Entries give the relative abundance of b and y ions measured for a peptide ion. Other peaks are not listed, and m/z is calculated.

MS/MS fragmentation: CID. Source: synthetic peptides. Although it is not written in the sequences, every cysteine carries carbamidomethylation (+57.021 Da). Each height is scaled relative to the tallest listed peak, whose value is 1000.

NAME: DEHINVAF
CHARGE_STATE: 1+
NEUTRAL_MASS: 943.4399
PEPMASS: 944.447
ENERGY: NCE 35
382.136 (100) <b(3)+>
495.220 (180) <b(4)+>
563.319 (20) <y(5)+>
609.263 (210) <b(5)+>
700.378 (90) <y(6)+>
708.331 (1000) <b(6)+>
779.368 (810) <b(7)+>
829.420 (50) <y(7)+>

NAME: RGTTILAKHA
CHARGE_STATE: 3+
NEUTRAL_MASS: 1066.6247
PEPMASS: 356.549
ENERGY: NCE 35
208.616 (70) <b(4)++>
213.627 (90) <y(4)++>
227.114 (370) <y(2)+>
265.158 (20) <b(5)++>
270.169 (730) <y(5)++>
315.178 (20) <b(3)+>
321.700 (50) <b(6)++>
326.711 (380) <y(6)++>
357.219 (10) <b(7)++>
416.225 (870) <b(4)+>
426.246 (760) <y(4)+>
427.758 (200) <y(8)++>
456.269 (100) <y(9)++>
489.796 (230) <b(9)++>
529.309 (1000) <b(5)+>
539.330 (780) <y(5)+>
642.393 (60) <b(6)+>
652.414 (10) <y(6)+>
713.430 (20) <b(7)+>
841.525 (10) <b(8)+>

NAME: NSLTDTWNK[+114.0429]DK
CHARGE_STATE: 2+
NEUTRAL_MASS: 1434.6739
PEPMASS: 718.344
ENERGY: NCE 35
262.140 (70) <y(2)+>
315.166 (350) <b(3)+>
402.704 (10) <y(5)++>
416.214 (170) <b(4)+>
453.227 (40) <y(6)++>
504.278 (160) <y(3)+>
510.741 (120) <y(7)++>
531.241 (120) <b(5)+>
561.265 (130) <y(8)++>
618.321 (1000) <y(4)+>
632.289 (140) <b(6)+>
645.291 (50) <b(10)++>
661.323 (720) <y(10)++>
804.400 (400) <y(5)+>
818.368 (110) <b(7)+>
905.448 (440) <y(6)+>
932.411 (10) <b(8)+>
1020.474 (600) <y(7)+>
1121.522 (890) <y(8)+>
1174.549 (90) <b(9)+>
1234.606 (110) <y(9)+>
1289.576 (80) <b(10)+>

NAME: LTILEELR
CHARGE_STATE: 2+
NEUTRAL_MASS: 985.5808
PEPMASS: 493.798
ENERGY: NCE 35
175.119 (50) <y(1)+>
215.139 (250) <b(2)+>
288.203 (110) <y(2)+>
328.223 (100) <b(3)+>
386.732 (190) <y(6)++>
417.246 (150) <y(3)+>
437.256 (80) <y(7)++>
441.307 (200) <b(4)+>
546.288 (600) <y(4)+>
570.350 (70) <b(5)+>
659.372 (530) <y(5)+>
699.392 (60) <b(6)+>
772.456 (1000) <y(6)+>
812.476 (50) <b(7)+>
873.504 (110) <y(7)+>

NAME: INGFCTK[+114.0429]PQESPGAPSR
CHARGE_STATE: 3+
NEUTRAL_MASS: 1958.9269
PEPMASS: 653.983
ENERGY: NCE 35
228.134 (80) <b(2)+>
285.156 (30) <b(3)+>
292.661 (180) <y(6)++>
336.177 (40) <y(7)++>
359.204 (170) <y(3)+>
400.698 (20) <y(8)++>
430.241 (30) <y(4)+>
432.224 (50) <b(4)+>
464.728 (10) <y(9)++>
468.224 (40) <b(7)++>
487.262 (150) <y(5)+>
513.254 (950) <y(10)++>
516.750 (20) <b(8)++>
580.779 (90) <b(9)++>
584.315 (1000) <y(6)+>
592.255 (90) <b(5)+>
634.323 (200) <y(11)++>
645.301 (250) <b(10)++>
671.347 (460) <y(7)+>
684.847 (180) <y(12)++>
688.817 (130) <b(11)++>
693.302 (60) <b(6)+>
737.343 (20) <b(12)++>
764.862 (400) <y(13)++>
765.854 (70) <b(13)++>
800.390 (180) <y(8)+>
801.372 (130) <b(14)++>
838.396 (140) <y(14)++>
849.899 (50) <b(15)++>
866.907 (900) <y(15)++>
893.415 (20) <b(16)++>
923.929 (80) <y(16)++>
928.448 (40) <y(9)+>
935.440 (340) <b(7)+>
1025.501 (90) <y(10)+>
1032.493 (10) <b(8)+>
1160.552 (30) <b(9)+>
1376.626 (20) <b(11)+>

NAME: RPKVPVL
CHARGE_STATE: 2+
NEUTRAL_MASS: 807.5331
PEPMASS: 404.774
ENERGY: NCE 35
254.161 (80) <b(2)+>
289.692 (110) <b(5)++>
328.223 (130) <y(3)+>
339.227 (1000) <b(6)++>
382.256 (130) <b(3)+>
427.292 (10) <y(4)+>
481.325 (280) <b(4)+>
555.386 (10) <y(5)+>
578.377 (10) <b(5)+>
652.439 (20) <y(6)+>
677.446 (40) <b(6)+>

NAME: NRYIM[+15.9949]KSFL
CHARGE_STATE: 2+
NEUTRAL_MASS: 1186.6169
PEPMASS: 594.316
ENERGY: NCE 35
271.151 (105) <b(2)+>
279.170 (211) <y(2)+>
411.718 (105) <b(6)++>
434.215 (105) <b(3)+>
455.234 (684) <b(7)++>
494.297 (263) <y(4)+>
528.768 (1000) <b(8)++>
537.294 (526) <y(8)++>
547.299 (579) <b(4)+>
641.333 (105) <y(5)+>
694.334 (895) <b(5)+>
822.429 (842) <b(6)+>
909.461 (368) <b(7)+>

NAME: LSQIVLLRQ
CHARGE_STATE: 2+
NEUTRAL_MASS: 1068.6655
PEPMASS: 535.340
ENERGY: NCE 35
201.123 (30) <b(2)+>
303.178 (420) <y(2)+>
314.711 (10) <y(5)++>
329.182 (170) <b(3)+>
416.262 (410) <y(3)+>
435.282 (250) <y(7)++>
442.266 (250) <b(4)+>
462.305 (420) <b(8)++>
478.798 (80) <y(8)++>
529.346 (330) <y(4)+>
541.334 (50) <b(5)+>
628.414 (580) <y(5)+>
654.419 (260) <b(6)+>
741.498 (250) <y(6)+>
767.503 (260) <b(7)+>
869.557 (60) <y(7)+>
923.604 (1000) <b(8)+>
956.589 (20) <y(8)+>

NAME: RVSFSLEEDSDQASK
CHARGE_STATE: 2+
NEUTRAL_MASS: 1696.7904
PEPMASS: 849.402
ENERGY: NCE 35
305.182 (80) <y(3)+>
343.209 (40) <b(3)+>
410.222 (40) <b(7)++>
433.241 (210) <y(4)+>
490.277 (60) <b(4)+>
532.256 (20) <b(9)++>
548.267 (60) <y(5)+>
561.251 (20) <y(10)++>
575.772 (50) <b(10)++>
577.309 (120) <b(5)+>
604.768 (30) <y(11)++>
633.286 (50) <b(11)++>
635.299 (800) <y(6)+>
678.302 (50) <y(12)++>
690.393 (220) <b(6)+>
697.315 (30) <b(12)++>
732.834 (150) <b(13)++>
750.326 (180) <y(7)+>
771.352 (30) <y(14)++>
776.350 (70) <b(14)++>
819.436 (430) <b(7)+>
879.369 (150) <y(8)+>
948.479 (290) <b(8)+>
1008.412 (90) <y(9)+>
1063.505 (1000) <b(9)+>
1121.496 (50) <y(10)+>
1150.537 (120) <b(10)+>
1208.528 (70) <y(11)+>
1265.564 (990) <b(11)+>
1355.596 (20) <y(12)+>
1393.623 (240) <b(12)+>
1442.628 (30) <y(13)+>
1464.660 (440) <b(13)+>
1541.697 (60) <y(14)+>
1551.692 (180) <b(14)+>

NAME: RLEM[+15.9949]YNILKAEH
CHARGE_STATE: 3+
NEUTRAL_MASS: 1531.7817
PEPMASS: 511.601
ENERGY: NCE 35
156.077 (190) <y(1)+>
242.629 (48) <y(4)++>
270.192 (48) <b(2)+>
299.171 (143) <y(5)++>
356.156 (428) <y(3)+>
399.235 (190) <b(3)+>
412.735 (333) <y(7)++>
468.734 (333) <b(7)++>
484.251 (905) <y(4)+>
494.267 (190) <y(8)++>
546.270 (524) <b(4)+>
567.784 (48) <y(9)++>
597.336 (1000) <y(5)+>
624.842 (143) <b(10)++>
689.363 (428) <b(11)++>
709.334 (238) <b(5)+>
710.420 (428) <y(6)+>
823.377 (476) <b(6)+>
824.462 (286) <y(7)+>
936.461 (286) <b(7)+>
1049.545 (190) <b(8)+>

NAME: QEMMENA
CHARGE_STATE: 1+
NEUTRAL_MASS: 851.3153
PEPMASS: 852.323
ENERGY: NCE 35
258.108 (20) <b(2)+>
333.140 (100) <y(3)+>
389.149 (270) <b(3)+>
464.181 (120) <y(4)+>
520.189 (260) <b(4)+>
595.221 (640) <y(5)+>
649.232 (1000) <b(5)+>
724.264 (20) <y(6)+>
763.275 (650) <b(6)+>